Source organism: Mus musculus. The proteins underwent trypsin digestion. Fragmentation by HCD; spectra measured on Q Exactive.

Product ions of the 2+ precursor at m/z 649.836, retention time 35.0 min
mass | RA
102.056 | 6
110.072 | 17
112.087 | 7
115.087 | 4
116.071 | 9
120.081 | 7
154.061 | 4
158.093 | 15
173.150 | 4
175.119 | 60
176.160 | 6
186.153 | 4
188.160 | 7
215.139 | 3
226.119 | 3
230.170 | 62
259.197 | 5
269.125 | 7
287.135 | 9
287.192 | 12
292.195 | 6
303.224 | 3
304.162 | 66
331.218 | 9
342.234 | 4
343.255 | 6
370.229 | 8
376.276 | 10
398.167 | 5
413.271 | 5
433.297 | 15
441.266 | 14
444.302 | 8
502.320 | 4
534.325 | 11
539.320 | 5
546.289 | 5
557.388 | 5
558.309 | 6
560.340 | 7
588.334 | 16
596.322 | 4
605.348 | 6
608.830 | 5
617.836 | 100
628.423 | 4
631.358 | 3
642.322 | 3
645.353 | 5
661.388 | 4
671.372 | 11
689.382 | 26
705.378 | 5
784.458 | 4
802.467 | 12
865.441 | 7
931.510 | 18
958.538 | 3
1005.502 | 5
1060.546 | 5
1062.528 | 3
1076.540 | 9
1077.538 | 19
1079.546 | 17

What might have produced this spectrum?
(tmt)-GM(ox)AFTLEER
Assignment confidence: firm, 99%

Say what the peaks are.
102.056 immonium E, 112.087 immonium R-NH3, 120.081 immonium F, 158.093 y1-NH3, 175.119 y1, 230.170 cleaved tag, 259.197 a1, 287.135 y2-NH3, 287.192 b1, 304.162 y2, 370.229 b2-CH4SO, 441.266 b3-CH4SO, 546.289 y4, 588.334 b4-CH4SO, 617.836 prec-CH4SO++, 689.382 b5-CH4SO, 802.467 b6-CH4SO, 865.441 y7, 931.510 b7-CH4SO, 1060.546 b8-CH4SO

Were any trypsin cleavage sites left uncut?
It has none.

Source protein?
NADP-dependent malic enzyme, mitochondrial (Me3, Q8BMF3), residues 62 to 70.

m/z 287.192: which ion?
What appears at m/z 287.192 is b1, namely the first residue (G), charge 1+.